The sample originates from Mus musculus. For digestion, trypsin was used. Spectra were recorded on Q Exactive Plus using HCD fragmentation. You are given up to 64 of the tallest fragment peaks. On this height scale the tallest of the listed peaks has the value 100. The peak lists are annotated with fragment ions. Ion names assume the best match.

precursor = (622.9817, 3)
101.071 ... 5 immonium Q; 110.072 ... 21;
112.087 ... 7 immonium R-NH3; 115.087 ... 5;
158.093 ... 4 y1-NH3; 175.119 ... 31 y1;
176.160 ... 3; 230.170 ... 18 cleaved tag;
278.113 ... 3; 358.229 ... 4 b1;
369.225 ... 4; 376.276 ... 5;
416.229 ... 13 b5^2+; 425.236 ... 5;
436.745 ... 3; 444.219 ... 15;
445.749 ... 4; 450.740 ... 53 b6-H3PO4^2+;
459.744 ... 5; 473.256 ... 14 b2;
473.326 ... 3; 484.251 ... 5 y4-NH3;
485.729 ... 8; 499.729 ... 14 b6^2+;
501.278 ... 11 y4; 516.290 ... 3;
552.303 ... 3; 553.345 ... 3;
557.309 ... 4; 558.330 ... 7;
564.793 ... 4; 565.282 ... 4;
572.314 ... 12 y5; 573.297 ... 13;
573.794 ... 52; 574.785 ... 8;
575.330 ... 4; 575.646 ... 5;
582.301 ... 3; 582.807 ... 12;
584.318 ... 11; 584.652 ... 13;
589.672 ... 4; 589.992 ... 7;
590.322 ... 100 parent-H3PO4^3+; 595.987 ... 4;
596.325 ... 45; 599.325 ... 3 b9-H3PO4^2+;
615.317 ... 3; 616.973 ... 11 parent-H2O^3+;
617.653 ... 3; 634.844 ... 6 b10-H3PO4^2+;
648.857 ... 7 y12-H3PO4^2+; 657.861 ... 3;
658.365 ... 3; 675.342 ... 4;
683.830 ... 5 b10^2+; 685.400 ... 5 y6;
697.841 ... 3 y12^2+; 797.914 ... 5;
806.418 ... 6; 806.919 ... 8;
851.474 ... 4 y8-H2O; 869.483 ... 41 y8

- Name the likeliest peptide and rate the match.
  1) [TMT6plex]-QDTTRS[Phospho]PSLAPTQR - near certain

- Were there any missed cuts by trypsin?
  No cut occurred after R5, so the count is 1.

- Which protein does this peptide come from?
  Tensin-2 (Tns2, Q8CGB6), residues 926 to 939.